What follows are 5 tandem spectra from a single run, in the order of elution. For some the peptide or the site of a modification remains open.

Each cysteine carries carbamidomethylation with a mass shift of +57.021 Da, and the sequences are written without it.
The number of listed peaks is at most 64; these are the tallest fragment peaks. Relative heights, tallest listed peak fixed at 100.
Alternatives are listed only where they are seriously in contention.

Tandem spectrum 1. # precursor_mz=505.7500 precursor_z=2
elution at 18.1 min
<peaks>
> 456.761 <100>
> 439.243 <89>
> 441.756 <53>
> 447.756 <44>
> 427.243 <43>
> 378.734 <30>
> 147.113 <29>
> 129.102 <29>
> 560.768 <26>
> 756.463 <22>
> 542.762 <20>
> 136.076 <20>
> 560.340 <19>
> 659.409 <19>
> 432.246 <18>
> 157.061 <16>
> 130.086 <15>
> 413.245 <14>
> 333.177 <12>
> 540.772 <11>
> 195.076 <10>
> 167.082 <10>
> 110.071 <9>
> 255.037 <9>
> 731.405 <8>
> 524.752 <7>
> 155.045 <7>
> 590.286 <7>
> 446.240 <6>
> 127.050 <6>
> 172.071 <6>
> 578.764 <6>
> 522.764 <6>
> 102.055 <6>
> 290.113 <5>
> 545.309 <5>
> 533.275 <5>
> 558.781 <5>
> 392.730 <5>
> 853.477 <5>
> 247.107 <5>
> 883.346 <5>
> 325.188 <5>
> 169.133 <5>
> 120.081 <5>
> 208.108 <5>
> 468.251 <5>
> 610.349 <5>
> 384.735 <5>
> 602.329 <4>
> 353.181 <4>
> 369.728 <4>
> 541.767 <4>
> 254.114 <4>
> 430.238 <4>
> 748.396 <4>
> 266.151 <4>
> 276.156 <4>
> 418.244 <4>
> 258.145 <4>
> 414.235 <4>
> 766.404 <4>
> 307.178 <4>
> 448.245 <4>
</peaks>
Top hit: SS(ph)PVKVGEK
How sure: 95%
Intensity explained: 42%
Ions assigned: 147.113 y1, 276.156 y2, 333.177 y3, 432.246 y4, 560.340 y5, 659.409 y6, 756.463 y7, 378.734 y7^2, 255.037 b2, 129.102 y1-H2O, 130.086 y1-NH3, 258.145 y2-H2O, 414.235 y4-H2O, 369.728 y7-H2O^2, 413.245 y8-H3PO4^2, 157.061 b2-H3PO4, 254.114 b3-H3PO4, 353.181 b4-H3PO4, 766.404 b8-H3PO4, 456.761 p-H3PO4^2, 102.055 imm(E)

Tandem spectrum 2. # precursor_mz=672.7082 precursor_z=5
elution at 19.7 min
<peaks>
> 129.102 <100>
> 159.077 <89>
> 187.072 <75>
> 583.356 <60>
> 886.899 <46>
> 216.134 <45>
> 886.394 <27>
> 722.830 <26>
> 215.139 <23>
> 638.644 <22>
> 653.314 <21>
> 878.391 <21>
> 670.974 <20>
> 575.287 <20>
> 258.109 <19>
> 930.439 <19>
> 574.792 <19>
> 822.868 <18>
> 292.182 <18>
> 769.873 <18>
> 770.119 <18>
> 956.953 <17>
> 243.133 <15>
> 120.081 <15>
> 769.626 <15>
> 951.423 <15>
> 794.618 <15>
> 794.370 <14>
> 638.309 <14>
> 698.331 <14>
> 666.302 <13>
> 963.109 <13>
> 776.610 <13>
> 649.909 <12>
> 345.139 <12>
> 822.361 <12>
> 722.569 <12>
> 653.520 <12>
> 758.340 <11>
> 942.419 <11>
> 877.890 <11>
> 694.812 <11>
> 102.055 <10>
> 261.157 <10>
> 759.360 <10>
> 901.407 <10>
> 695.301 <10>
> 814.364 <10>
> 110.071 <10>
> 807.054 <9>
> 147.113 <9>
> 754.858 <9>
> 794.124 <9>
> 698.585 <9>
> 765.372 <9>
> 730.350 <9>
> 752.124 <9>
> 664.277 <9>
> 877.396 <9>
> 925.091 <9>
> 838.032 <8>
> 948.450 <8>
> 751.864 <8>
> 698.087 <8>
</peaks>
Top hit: DAASKPSGEGSFSKPGDGGS(ph)PSKPSDHEPPKNK
How sure: 55%
Alternatives: DAASKPS(ph)GEGSFSKPGDGGSPSKPSDHEPPKNK, 10%; DAASKPSGEGS(ph)FSKPGDGGSPSKPSDHEPPKNK, 10%; DAASKPSGEGSFS(ph)KPGDGGSPSKPSDHEPPKNK, 5%; something unlisted, 20%
Ions assigned under the best match: 147.113 y1, 261.157 y2, 583.356 y5, 292.182 y5^2, 574.792 y10^2, 814.364 y14^2, 670.974 y19^3, 963.109 y28^3, 187.072 b2, 258.109 b3, 345.139 b4, 695.301 b22^3, 129.102 y1-H2O, 956.953 y19-H3PO4^2, 901.407 b20-H3PO4^2, 159.077 a2, 102.055 imm(E), 110.071 imm(H), 120.081 imm(F)

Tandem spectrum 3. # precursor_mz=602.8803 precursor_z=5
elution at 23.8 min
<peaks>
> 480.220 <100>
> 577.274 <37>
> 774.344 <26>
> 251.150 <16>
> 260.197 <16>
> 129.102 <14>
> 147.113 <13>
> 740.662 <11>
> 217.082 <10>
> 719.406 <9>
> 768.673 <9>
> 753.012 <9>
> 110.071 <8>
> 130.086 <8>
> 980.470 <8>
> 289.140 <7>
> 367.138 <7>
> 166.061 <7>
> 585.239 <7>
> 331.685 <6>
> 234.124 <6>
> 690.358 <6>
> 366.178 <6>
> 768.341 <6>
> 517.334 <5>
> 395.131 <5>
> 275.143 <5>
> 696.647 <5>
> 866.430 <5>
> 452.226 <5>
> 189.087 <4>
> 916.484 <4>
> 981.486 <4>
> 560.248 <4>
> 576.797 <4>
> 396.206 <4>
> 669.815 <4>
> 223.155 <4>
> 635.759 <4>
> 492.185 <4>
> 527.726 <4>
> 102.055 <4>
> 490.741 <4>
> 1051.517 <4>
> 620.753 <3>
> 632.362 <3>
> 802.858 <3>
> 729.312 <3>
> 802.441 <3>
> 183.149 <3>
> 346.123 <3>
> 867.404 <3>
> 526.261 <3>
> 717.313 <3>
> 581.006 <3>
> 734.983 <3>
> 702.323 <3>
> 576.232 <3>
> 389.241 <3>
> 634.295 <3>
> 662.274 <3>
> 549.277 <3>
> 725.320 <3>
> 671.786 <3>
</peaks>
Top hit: LHDNPLTDENKEHEADTANM(ox)SDKELK
How sure: 99%
Intensity explained: 73%
Ions assigned: 147.113 y1, 260.197 y2, 389.241 y3, 517.334 y4, 632.362 y5, 866.430 y7, 980.470 y8, 490.741 y8^2, 1051.517 y9, 526.261 y9^2, 634.295 y11^2, 669.815 y12^2, 802.858 y14^2, 702.323 y18^3, 740.662 y19^3, 774.344 y20^3, 251.150 b2, 366.178 b3, 480.220 b4, 577.274 b5, 289.140 b5^2, 690.358 b6, 396.206 b7^2, 129.102 y1-H2O, 130.086 y1-NH3, 560.248 b5-NH3, 223.155 a2, 452.226 a4, 549.277 a5, 189.087 internal TD-CO, 217.082 internal TD, 346.123 internal TDE, 367.138 internal HDN, 102.055 imm(E), 110.071 imm(H)

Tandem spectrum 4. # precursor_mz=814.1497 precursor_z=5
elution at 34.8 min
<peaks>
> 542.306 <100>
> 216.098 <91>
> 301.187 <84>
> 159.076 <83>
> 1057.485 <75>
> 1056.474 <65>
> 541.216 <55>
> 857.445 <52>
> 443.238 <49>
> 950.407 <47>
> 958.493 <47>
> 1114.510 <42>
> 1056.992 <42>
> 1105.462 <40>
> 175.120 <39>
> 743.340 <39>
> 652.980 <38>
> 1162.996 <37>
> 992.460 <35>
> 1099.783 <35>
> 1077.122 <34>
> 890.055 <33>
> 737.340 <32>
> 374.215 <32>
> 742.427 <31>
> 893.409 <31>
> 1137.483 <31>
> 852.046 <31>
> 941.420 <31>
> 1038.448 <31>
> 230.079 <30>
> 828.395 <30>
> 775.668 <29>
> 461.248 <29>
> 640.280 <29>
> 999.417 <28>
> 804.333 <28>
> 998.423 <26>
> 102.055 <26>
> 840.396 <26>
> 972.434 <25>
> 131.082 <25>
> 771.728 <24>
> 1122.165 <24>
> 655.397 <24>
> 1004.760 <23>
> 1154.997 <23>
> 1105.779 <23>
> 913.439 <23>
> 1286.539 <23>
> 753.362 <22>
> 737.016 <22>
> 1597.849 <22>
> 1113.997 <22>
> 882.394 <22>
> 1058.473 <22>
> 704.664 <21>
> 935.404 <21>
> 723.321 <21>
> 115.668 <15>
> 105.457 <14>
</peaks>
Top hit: TGGIGDS(ph)RPPSFHPHAGGGSQENLDNDTETDSLVS(ph)AQR
How sure: 40%
Alternatives: TGGIGDSRPPSFHPHAGGGS(ph)QENLDNDTETDSLVS(ph)AQR, 30%; TGGIGDSRPPS(ph)FHPHAGGGSQENLDNDTETDSLVS(ph)AQR, 15%; something unlisted, 15%
Ions assigned under the best match: 175.120 y1, 374.215 y3, 541.216 y4, 640.280 y5, 753.362 y6, 840.396 y7, 1056.474 y9, 159.076 b2, 216.098 b3, 1105.462 b11, 443.238 y4-H3PO4, 542.306 y5-H3PO4, 655.397 y6-H3PO4, 742.427 y7-H3PO4, 857.445 y8-H3PO4, 958.493 y9-H3PO4, 1038.448 y9-H2O, 131.082 a2, 230.079 internal DN, 102.055 imm(E), 1057.485 y9 13C

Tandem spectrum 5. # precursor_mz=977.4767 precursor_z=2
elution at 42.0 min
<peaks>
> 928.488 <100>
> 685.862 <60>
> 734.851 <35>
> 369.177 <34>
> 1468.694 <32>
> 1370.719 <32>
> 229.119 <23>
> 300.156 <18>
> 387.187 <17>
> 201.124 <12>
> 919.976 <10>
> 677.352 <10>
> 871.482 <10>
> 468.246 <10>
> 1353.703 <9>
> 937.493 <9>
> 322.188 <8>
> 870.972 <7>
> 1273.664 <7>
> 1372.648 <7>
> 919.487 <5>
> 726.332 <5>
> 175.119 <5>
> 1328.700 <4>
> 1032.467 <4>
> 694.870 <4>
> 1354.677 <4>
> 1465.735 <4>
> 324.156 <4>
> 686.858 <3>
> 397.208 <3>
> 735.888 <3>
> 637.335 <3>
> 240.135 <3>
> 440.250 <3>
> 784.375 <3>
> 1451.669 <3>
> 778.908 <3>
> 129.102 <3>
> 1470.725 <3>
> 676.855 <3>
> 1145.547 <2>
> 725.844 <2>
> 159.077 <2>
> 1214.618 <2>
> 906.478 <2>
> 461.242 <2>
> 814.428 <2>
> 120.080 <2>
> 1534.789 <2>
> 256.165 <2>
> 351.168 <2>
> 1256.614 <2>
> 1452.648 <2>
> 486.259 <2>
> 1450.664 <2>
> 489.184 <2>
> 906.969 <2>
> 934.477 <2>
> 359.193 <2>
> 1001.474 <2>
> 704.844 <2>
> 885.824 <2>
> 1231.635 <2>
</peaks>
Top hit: DLASVPPELTASRQS(ph)FR
How sure: 85%
Alternatives: DLASVPPELTAS(ph)RQSFR, 10%
Intensity explained: 77%
Ions assigned under the best match: 175.119 y1, 322.188 y2, 489.184 y3, 1032.467 y8, 1145.547 y9, 1468.694 y12, 734.851 y12^2, 229.119 b2, 300.156 b3, 387.187 b4, 486.259 b5, 1273.664 y11-H3PO4, 637.335 y11-H3PO4^2, 1370.719 y12-H3PO4, 1451.669 y12-NH3, 685.862 y12-H3PO4^2, 725.844 y12-H2O^2, 726.332 y12-NH3^2, 778.908 y14-H3PO4^2, 814.428 y15-H3PO4^2, 870.972 y16-H3PO4^2, 369.177 b4-H2O, 468.246 b5-H2O, 1534.789 b15-H3PO4, 201.124 a2, 359.193 a4, 928.488 p-H3PO4^2, 159.077 internal AS, 324.156 internal PPE, 120.080 imm(F)

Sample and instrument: The sample was prepared from Homo sapiens. Recorded for this sample: strain: HEK293; material: immunoprecipitated FLAG-DVL3 gel band from cells; genotype: FLAG-DVL3 overexpression; extract: TiO2 phosphopeptide enrichment; method: nanoLC-MS/MS DDA HCD, 65 min gradient. Digestion of the proteins employed trypsin. Ion dissociation was performed by HCD.